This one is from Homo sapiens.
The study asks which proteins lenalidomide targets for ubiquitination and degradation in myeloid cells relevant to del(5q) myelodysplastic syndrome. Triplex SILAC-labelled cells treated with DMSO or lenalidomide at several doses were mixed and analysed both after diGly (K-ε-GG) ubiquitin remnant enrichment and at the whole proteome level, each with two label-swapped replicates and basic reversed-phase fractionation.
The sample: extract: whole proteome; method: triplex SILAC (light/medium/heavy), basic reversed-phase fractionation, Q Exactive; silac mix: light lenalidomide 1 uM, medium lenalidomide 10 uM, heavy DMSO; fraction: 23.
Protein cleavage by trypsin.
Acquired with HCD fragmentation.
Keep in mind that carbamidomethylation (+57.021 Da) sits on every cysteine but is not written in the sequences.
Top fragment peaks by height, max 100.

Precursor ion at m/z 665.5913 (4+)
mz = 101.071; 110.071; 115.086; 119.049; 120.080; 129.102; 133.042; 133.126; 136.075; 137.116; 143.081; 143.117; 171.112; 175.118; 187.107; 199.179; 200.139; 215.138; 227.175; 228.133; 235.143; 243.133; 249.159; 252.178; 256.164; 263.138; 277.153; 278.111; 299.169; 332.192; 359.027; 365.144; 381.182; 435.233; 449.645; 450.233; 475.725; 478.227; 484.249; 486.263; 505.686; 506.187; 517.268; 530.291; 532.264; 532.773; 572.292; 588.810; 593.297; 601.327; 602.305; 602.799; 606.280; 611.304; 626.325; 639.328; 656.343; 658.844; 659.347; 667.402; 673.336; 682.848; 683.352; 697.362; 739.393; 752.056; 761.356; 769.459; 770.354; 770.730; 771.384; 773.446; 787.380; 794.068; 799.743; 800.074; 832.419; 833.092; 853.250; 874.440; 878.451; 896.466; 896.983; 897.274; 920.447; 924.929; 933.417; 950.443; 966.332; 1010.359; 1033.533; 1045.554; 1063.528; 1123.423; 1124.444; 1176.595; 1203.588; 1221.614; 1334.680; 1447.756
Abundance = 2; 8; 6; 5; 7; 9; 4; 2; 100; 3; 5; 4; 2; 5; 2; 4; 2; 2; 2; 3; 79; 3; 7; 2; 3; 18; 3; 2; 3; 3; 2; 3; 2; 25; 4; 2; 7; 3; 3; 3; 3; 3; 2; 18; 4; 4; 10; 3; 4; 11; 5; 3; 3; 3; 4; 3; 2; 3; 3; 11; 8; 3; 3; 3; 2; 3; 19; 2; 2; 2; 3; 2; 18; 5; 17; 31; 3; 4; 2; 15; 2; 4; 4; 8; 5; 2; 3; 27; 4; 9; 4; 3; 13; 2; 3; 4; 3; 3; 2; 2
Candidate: YVSGYGLQKGELSTLLYNTHPYR
Certainty: almost certain, 99%
PTMs: none | Precursor error: -3.0 ppm | Matched intensity: 63% | Backbone bonds with an ion: 16 of 22 | From protein: GPI-anchor transamidase component PIGT (PIGT, Q969N2) | Residues: 357-379 | Protein's organism: Homo sapiens | Observed mass: 2658.336 Da
Marked peaks: y1 +R at 175.12, y3 +PY at 435.23, y4 +H at 572.29, y5 +T at 673.34, y6 +N at 787.38, y7 +Y at 950.44, y7^2 at 475.73, y8 +L at 1063.53, y8^2 at 532.26, y9 +L at 1176.60, y9^2 at 588.81, y10^2 +T at 639.33, y11^2 +S at 682.85, y12^2 +L at 739.39, y14^2 +GE at 832.42, y15^2 +K at 896.47, y18^2 +GLQ at 1045.55, y18^3 at 697.36, y20^3 +GY at 770.73, y21^3 +S at 799.74, b2 +YV at 263.14, y6-NH3 at 770.35, y7-NH3 at 933.42, a2 at 235.14, internal GL-CO at 143.12, internal GL at 171.11, internal VS at 187.11, internal LL-CO at 199.18, internal TL at 215.14, internal LL at 227.18, internal EL at 243.13, internal LY-CO at 249.16, internal LY at 277.15, internal YN at 278.11, internal GLQ at 299.17, internal SGYG at 365.14, immonium Q at 101.07, immonium H at 110.07, immonium Y at 136.08, y11^2 iso1 at 683.35, y21^3 iso1 at 800.07